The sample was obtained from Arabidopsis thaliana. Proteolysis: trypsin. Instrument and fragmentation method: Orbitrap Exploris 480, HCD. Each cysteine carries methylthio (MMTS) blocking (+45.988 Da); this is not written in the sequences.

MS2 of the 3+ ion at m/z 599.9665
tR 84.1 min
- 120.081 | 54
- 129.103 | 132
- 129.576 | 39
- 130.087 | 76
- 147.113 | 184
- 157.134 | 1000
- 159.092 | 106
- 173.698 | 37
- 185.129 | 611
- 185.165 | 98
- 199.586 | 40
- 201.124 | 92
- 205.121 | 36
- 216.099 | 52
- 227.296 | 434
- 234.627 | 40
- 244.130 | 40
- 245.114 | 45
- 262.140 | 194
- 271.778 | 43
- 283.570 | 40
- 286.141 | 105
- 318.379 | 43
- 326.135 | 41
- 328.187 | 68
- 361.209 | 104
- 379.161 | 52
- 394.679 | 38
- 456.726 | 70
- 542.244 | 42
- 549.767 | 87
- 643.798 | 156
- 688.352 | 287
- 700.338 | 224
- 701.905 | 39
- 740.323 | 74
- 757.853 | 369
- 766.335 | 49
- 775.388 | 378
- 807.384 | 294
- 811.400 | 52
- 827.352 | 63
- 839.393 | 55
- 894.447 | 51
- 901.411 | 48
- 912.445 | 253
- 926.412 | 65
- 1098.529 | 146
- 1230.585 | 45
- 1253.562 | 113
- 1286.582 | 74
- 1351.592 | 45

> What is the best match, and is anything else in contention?
ALVDLGMWHSPTEVDK, firm

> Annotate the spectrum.
129.10,y(1)-H2O
130.09,y(1)-NH3
147.11,y(1)
157.13,a(2)
159.09,imm. W
185.13,b(2)
244.13,y(2)-H2O
245.11,y(2)-NH3
262.14,y(2)
286.14,internal-DLG
328.19,internal-LVD
361.21,y(3)
456.73,y(8)++
542.24,internal-PTEVD
549.77,y(9)++
643.80,y(11)++
688.35,y(6)
700.34,y(12)++
757.85,y(13)++
775.39,y(7)
807.38,y(14)++
912.45,y(8)
1098.53,y(9)
1286.58,y(11)

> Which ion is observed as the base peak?
m/z 157.134 = a(2); the first 2 residues (AL), charge 1+, minus CO.

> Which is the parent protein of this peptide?
Similarity to chromosome condensation protein (Q9FHQ7), residues 655 to 670; the same sequence is also encoded elsewhere (other genes: 6).